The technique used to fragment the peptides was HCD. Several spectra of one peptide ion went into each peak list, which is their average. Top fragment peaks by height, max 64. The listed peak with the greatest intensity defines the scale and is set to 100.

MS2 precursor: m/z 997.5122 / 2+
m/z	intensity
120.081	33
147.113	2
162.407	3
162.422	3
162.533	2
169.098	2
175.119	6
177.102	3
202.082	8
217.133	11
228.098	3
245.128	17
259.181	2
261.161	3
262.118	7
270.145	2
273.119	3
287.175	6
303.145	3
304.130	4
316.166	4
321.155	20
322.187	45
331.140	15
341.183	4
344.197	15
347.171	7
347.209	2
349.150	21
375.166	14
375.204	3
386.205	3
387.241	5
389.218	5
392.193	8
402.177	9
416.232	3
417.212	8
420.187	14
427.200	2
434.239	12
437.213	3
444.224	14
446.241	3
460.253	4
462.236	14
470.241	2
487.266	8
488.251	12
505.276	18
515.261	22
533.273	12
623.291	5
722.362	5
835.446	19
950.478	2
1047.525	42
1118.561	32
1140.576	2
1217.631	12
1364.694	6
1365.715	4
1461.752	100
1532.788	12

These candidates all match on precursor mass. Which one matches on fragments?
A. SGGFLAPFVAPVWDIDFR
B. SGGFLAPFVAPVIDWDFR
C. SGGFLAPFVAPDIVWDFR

C, peptide SGGFLAPFVAPDIVWDFR.

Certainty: 99%
Ions assigned:
* 1461.752 = y12
* 322.187 = y2
* 1047.525 = y8
* 120.081 = imm F
* 1118.561 = y9
* 515.261 = b6-H2O
* 349.150 = b4
* 321.155 = a4
* 835.446 = y6
* 505.276 = a6
* 245.128 = PF internal
* 344.197 = PFV internal
* 331.140 = b4-H2O
* 444.224 = b5-H2O
* 462.236 = b5
* 420.187 = y3-NH3
* 1217.631 = y10
* 1532.788 = y13
* 434.239 = a5
* 533.273 = b6
* 217.133 = PF-CO internal
* 202.082 = b3
* 262.118 = GGF internal
* 175.119 = y1
* 1364.694 = y11
* 722.362 = y5
* 389.218 = GFLA internal
* 623.291 = y4
* 316.166 = APF internal
* 1365.715 = y11 iso1
* 261.161 = FL internal
* 375.204 = GGFL internal
* 437.213 = y3
* 169.098 = AP internal
* 950.478 = y7